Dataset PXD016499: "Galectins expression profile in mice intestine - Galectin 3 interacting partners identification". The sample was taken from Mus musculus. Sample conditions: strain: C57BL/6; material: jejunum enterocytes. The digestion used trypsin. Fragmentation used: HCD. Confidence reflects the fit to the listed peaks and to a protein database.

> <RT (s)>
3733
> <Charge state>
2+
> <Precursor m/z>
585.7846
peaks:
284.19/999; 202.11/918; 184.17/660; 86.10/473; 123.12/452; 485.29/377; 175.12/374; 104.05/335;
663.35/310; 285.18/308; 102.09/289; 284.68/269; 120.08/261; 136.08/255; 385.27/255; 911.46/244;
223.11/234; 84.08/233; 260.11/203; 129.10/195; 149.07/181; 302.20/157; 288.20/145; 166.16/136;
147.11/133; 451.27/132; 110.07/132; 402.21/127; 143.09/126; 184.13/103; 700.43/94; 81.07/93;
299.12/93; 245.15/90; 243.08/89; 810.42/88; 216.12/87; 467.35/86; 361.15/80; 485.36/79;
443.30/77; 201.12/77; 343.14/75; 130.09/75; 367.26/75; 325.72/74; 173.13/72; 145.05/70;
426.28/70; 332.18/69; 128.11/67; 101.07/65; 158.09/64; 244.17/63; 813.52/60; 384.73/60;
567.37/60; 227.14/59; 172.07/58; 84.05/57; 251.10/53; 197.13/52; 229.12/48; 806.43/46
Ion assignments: 175.12 (y1 +R), 451.27 (y3 +LY), 663.35 (y5 +PD), 332.18 (y5++), 810.42 (y6 +F), 911.46 (y7 +T), 260.11 (b2 +MQ), 361.15 (b3 +T), 158.09 (y1-NH3), 243.08 (b2-NH3), 343.14 (b3-H2O), 84.05 (imm Q-NH3), 86.10 (imm L/I), 101.07 (imm Q), 104.05 (imm M), 120.08 (imm F), 136.08 (imm Y)
Possible peptides:
#1 MQTFPDLYR 0.99
Modifications: none
Calculated mass: 1169.5539 Da
Explained intensity: 28%
Bonds covered: 5 of 8
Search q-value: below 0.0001
From protein: Mitochondrial ornithine transporter 1 (Slc25a15, Q9WVD5)
Observed mass: 1169.555 Da
Order not shown by the fragments: M1-Q2, P5-D6, L7-Y8